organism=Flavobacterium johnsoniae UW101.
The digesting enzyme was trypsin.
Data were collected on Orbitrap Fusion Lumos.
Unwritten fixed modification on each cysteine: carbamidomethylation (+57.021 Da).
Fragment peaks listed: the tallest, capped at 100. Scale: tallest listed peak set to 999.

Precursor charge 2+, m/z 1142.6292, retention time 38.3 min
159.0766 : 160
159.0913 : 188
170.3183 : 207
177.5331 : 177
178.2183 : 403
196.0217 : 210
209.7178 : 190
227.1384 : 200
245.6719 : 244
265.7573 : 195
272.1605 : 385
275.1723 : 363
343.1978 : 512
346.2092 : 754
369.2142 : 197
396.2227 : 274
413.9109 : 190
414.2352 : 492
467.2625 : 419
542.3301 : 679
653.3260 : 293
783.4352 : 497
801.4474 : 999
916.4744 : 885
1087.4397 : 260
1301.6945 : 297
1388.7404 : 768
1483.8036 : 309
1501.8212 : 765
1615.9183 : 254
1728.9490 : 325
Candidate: SALAAAANLISGTVKN(deam)GTTPVAGAK (confidence 99%)
Modifications: deamidation on N16; Elemental formula: C98H170N28O34; Calculated mass: 2283.2434 Da; Precursor mass error: +0.2 ppm; Bond coverage: 12 of 24; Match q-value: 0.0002; Source protein: Chitinase ChiA (chiA, A5FB63); Residues: 825-849; Protein's organism: Flavobacterium johnsoniae; Measured neutral mass: 2283.244 Da; Residues whose order the peaks leave open: S1-A2, N8-L9, S11-K15, G17-T19, P20-V21, G23-K25
Assignments:
- 159.08: b2
- 272.16: b3
- 275.17: y3
- 343.20: b4
- 346.21: y4
- 369.21: int(TPVA)
- 396.22: b5-H2O
- 414.24: b5
- 467.26: b6-H2O
- 542.33: y6
- 653.33: b8-NH3
- 783.44: b9
- 801.45: y9
- 916.47: y10
- 1388.74: y15
- 1483.80: b16
- 1501.82: y16
- 1728.95: y18